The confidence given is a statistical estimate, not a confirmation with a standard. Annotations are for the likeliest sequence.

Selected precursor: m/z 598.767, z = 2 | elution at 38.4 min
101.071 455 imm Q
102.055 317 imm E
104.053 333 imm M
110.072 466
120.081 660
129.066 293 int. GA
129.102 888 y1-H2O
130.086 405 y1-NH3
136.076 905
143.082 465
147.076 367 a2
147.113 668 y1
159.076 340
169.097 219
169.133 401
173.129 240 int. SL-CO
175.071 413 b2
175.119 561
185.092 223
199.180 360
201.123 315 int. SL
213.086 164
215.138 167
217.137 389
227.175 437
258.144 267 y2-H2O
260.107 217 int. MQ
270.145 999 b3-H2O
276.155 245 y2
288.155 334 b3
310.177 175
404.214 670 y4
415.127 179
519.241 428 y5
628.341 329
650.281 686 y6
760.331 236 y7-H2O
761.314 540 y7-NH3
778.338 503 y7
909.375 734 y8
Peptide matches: {"SSLMQMDGAEK": "99%"}
Elemental formula: C47H81N13O19S2
Calculated mass: 1195.5213 Da
Bonds covered: 8 of 10
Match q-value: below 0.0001
From protein: Chromosome transmission fidelity 4 (Ctf4, Q494K2)

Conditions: The biological source of the sample is Drosophila melanogaster. The digestion used trypsin. The fragmentation method was HCD, and the measurements were made on Q Exactive.